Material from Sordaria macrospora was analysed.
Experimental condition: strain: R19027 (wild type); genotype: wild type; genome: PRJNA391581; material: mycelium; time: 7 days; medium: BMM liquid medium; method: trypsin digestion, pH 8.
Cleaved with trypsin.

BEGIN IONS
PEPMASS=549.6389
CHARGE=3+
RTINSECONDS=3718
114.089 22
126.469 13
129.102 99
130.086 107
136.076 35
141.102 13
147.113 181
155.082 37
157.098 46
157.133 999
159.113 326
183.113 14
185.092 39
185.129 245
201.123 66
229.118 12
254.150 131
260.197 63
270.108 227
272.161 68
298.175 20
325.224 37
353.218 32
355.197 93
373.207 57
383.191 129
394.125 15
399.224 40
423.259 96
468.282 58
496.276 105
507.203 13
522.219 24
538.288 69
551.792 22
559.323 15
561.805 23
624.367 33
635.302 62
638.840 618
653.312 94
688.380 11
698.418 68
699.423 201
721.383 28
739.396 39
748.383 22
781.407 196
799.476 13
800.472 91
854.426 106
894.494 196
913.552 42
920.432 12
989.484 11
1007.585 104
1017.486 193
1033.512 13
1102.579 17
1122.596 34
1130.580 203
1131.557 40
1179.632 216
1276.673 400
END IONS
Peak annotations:
ion	m/z
y1-H2O	129.102
y1-NH3	130.086
immonium Y	136.076
y1	147.113
int PG	155.082
a2	157.133
int IS-H2O	183.113
b2	185.129
int IS	201.123
int DL	229.118
b3-H2O	254.150
y2	260.197
int PGD	270.108
b3	272.161
b4-H2O	353.218
int PGDL	383.191
int DDY	394.125
int GDLL	399.224
y3	423.259
b5	468.282
int PGDLL	496.276
int KDDY	522.219
y4	538.288
y9++	561.805
int PGDLLK	624.367
y5-H2O	635.302
y11++	638.840
y5	653.312
y12++	688.380
y6	781.407
y7	894.494
y8	1007.585
y9	1122.596
y10	1179.632
y11	1276.673
Interpretation: AISVPGDLLKDDYIK
Assignment confidence: high
Also possible: none close
Calculated monoisotopic mass: 1645.8927 Da
Error: +1.3 ppm
Matched intensity: 73%
Cleavages seen: 13 of 14
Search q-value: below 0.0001
Protein: 3-oxoacyl-[acyl-carrier-protein] reductase (SMACR_08576, A0A8S8ZXY4)
Residues: 72-86
Measured neutral mass: 1645.895 Da
Stretches of unproven order: A1-I2